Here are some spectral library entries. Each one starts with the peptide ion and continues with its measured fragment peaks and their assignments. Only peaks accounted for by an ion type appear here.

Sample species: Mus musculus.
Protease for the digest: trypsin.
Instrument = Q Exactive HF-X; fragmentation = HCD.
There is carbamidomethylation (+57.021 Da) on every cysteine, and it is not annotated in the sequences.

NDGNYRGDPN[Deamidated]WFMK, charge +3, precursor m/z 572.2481
peak_mz: 104.053 i: 41 ion: imm M
peak_mz: 120.081 i: 83 ion: imm F
peak_mz: 129.103 i: 95 ion: y1-H2O
peak_mz: 130.086 i: 45 ion: y1-NH3
peak_mz: 136.076 i: 53 ion: imm Y
peak_mz: 147.113 i: 85 ion: y1
peak_mz: 159.092 i: 71 ion: imm W
peak_mz: 202.082 i: 42 ion: a2
peak_mz: 230.078 i: 43 ion: b2
peak_mz: 278.154 i: 66 ion: y2
peak_mz: 412.195 i: 47 ion: y6++
peak_mz: 425.224 i: 42 ion: y3
peak_mz: 611.302 i: 66 ion: y4
peak_mz: 657.798 i: 20 ion: y10++
peak_mz: 714.828 i: 27 ion: y11++
peak_mz: 726.336 i: 22 ion: y5
peak_mz: 743.336 i: 100 ion: y12++
peak_mz: 800.847 i: 43 ion: y13++
peak_mz: 801.346 i: 46 ion: y13++ iso1
peak_mz: 823.383 i: 91 ion: y6
Estimated confidence: 99%

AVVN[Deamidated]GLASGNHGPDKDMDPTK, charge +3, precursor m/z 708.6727
peak_mz: 129.102 i: 28 ion: y1-H2O
peak_mz: 143.118 i: 100 ion: a2
peak_mz: 147.113 i: 17 ion: y1
peak_mz: 171.113 i: 89 ion: b2
peak_mz: 216.098 i: 31 ion: int ASG
peak_mz: 270.181 i: 14 ion: b3
peak_mz: 345.214 i: 63 ion: y3
peak_mz: 357.177 i: 12 ion: int N[Deamidated]GLA
peak_mz: 651.972 i: 10 ion: y19+++
peak_mz: 749.835 i: 17 ion: y14++
peak_mz: 785.355 i: 32 ion: y15++
peak_mz: 841.895 i: 11 ion: y16++
peak_mz: 870.406 i: 26 ion: y17++
peak_mz: 918.914 i: 13 ion: y18-H2O++
peak_mz: 919.407 i: 19 ion: y18-NH3++
peak_mz: 927.920 i: 67 ion: y18++
peak_mz: 968.449 i: 9 ion: y19-H2O++
peak_mz: 977.455 i: 49 ion: y19++
peak_mz: 1103.499 i: 9 ion: y10
Estimated confidence: 99%